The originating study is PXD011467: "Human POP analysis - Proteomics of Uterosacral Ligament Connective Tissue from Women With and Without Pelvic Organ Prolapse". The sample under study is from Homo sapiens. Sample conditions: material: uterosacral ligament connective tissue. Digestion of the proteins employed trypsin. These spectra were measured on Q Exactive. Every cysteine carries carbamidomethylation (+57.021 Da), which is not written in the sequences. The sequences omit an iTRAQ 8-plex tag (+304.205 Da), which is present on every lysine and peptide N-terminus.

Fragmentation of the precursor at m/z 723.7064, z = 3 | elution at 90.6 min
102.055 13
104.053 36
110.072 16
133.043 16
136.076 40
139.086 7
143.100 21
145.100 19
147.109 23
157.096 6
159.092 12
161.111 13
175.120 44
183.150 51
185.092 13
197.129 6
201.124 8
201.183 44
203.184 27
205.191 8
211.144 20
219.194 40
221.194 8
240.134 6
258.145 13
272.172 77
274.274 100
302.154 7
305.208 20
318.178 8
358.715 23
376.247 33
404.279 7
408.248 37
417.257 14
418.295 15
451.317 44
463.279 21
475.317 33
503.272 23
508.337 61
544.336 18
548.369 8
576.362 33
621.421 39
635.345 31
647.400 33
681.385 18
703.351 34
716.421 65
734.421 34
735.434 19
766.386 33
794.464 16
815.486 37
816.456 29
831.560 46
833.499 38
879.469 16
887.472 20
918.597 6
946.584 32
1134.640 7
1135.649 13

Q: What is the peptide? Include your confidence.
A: AVCMLSNTTAIAEAWAR 99%

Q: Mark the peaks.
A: immonium E = 102.055; immonium M = 104.053; immonium C(cam) = 133.043; immonium W = 159.092; y1 = 175.120; b1 = 376.247; b2 = 475.317; y4 = 503.272; b3 = 635.345; y6 = 703.351; b4 = 766.386; b5 = 879.469; y8 = 887.472

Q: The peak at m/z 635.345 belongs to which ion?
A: The annotation at m/z 635.345 is b3, which stands for the first 3 residues (AVC), charge 1+.